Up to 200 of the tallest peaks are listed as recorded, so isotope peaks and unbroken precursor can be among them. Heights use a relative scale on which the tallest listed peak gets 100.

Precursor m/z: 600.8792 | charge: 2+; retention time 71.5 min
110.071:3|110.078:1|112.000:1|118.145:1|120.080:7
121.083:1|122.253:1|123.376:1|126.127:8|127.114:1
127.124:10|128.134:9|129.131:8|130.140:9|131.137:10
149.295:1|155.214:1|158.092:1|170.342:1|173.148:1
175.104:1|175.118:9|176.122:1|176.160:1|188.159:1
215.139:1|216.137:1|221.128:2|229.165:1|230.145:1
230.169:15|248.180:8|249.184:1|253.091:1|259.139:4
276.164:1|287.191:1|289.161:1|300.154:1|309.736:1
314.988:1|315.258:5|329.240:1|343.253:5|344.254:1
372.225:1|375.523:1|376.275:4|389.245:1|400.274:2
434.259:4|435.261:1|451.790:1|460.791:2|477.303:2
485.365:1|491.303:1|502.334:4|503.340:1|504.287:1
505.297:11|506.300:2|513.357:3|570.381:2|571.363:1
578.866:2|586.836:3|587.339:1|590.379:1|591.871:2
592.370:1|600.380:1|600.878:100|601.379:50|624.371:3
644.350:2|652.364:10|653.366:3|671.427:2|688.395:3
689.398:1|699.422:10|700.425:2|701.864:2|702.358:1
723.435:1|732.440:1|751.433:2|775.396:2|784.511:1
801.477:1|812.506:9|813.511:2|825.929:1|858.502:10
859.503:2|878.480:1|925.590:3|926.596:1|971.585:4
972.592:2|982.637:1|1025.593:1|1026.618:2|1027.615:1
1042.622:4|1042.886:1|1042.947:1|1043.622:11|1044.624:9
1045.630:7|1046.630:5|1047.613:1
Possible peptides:
- [TMT6plex]-IGIGELITR 99%
Modified residues: a TMT 6/10/11-plex tag on the N-terminus
Monoisotopic mass: 1199.7441 Da
Mass error: -0.2 ppm
Share of listed intensity explained: 67%
Cleavages seen: 8 of 8
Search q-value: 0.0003
Observed mass: 1199.744 Da
Order taken from the database: none
Peaks accounted for: 126.127 = tag reporter | 127.124 = tag reporter | 128.134 = tag reporter | 129.131 = tag reporter | 130.140 = tag reporter | 131.137 = tag reporter | 158.092 = y1-NH3 | 175.118 = y1 | 176.122 = y1 iso1 | 230.169 = cleaved tag | 259.139 = y2-NH3 | 276.164 = y2 | 300.154 = IGE internal | 315.258 = a1 | 343.253 = b1 | 344.254 = b1 iso1 | 372.225 = y3-NH3 | 389.245 = y3 | 400.274 = b2 | 485.365 = a3 | 502.334 = y4 | 503.340 = y4 iso1 | 513.357 = b3 | 570.381 = b4 | 591.871 = parent-H2O(2+) | 592.370 = parent-H2O(2+) iso1 | 600.878 = parent(2+) | 601.379 = parent(2+) iso1 | 671.427 = a5 | 688.395 = y6 | 689.398 = y6 iso1 | 699.422 = b5 | 700.425 = b5 iso1 | 784.511 = a6 | 801.477 = y7 | 812.506 = b6 | 813.511 = b6 iso1 | 858.502 = y8 | 859.503 = y8 iso1 | 925.590 = b7 | 926.596 = b7 iso1

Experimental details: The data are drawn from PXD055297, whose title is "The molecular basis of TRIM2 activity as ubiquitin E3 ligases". Organisms in this study: Homo sapiens and Mus musculus. Sample details: method: TMT isobaric labelling, high pH reversed-phase fractionation, nanoLC-MS/MS DDA; fraction: fraction 3. The digesting enzyme was trypsin. How were the ions fragmented? By HCD.